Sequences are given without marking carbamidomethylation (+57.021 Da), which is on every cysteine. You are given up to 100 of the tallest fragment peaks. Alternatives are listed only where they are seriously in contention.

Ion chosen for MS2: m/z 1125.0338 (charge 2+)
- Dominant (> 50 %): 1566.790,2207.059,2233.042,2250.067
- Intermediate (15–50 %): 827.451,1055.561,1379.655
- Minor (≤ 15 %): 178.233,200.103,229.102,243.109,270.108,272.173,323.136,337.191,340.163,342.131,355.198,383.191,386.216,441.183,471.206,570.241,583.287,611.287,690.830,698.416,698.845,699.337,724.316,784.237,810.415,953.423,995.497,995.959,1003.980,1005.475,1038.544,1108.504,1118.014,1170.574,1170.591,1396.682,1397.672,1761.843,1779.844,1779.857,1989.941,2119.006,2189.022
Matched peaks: y2 +PR at 272.173, y3 +N at 386.216, y7 at 827.451, y9 +ID at 1055.561, y10 +D at 1170.591, y12 +PE at 1396.682, y12++ at 698.845, y14 +GL at 1566.790, y18++ at 1003.980, b2 +(+43.01)-AQ at 243.109, b3 +P at 340.163, b4 +M at 471.206, y9-NH3 at 1038.544, y12-NH3 at 1379.655, y16-NH3 at 1761.843, y18-NH3 at 1989.941, b3-NH3 at 323.136, internal PDG at 270.108, internal PED at 342.131, internal PDGL at 383.191, internal PMPD at 441.183, internal PEDID at 570.241, internal PMPDGL at 611.287
Match: (+43.01)-AQPMPDGLPEDIDEGRVNPR (85%)
Mods: carbamylation on the N-terminus | Formula: C93H149N29O34S | Theoretical neutral mass: 2248.0542 Da | Cleavages seen: 10 of 19 | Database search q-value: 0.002 | Neutral mass: 2248.053 Da | Residues whose order the peaks leave open: A1-Q2, P5-D6, G7-L8, P9-E10, I12-D13, E14-V17, P19-R20

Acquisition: The study's record names Spodoptera frugiperda and Trichoplusia ni. Conditions of this sample: strain: High Five; material: cells; extract: tryptic peptides, high pH reversed-phase prefractionated; method: MaxQuant Andromeda peak list, HCD FTMS. The proteins underwent trypsin digestion. Note that fragments of known charge are reported as if singly charged.